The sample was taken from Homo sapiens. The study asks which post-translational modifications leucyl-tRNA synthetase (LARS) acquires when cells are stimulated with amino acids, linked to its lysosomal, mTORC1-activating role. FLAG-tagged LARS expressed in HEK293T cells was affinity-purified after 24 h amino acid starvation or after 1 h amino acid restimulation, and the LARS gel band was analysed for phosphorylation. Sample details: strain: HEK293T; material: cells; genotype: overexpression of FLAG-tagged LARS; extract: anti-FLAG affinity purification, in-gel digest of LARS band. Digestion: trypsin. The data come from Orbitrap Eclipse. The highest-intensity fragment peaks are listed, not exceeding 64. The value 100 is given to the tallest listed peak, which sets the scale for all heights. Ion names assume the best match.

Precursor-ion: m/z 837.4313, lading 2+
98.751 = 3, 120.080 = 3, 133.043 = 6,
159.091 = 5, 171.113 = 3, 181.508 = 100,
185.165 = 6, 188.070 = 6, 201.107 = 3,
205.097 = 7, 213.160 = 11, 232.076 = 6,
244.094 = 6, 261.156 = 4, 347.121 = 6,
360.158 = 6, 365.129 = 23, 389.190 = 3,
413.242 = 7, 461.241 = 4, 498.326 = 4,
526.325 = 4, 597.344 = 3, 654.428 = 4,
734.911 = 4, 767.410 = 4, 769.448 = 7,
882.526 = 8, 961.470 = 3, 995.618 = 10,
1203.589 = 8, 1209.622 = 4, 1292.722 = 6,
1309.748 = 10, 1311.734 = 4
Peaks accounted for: 133.04 immonium C(cam), 159.09 immonium W, 185.17 a2, 205.10 y1, 213.16 b2, 347.12 y2-H2O, 365.13 y2, 413.24 b4, 498.33 a5, 526.33 b5, 654.43 b6, 769.45 b7, 882.53 b8, 995.62 b9, 1292.72 b12-NH3, 1309.75 b12
Peptide matches:
* VLEALKDLINEAC(cam)W (0.99)
Calculated monoisotopic mass: 1672.8494 Da; Mass error: -0.8 ppm; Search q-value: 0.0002; Protein: Proliferating cell nuclear antigen (PCNA, P12004); Location: 15-28; Observed mass: 1672.848 Da; Termini: one end was not made by the enzyme; Order taken from the database: V1-L2, E3-A4, N10-A12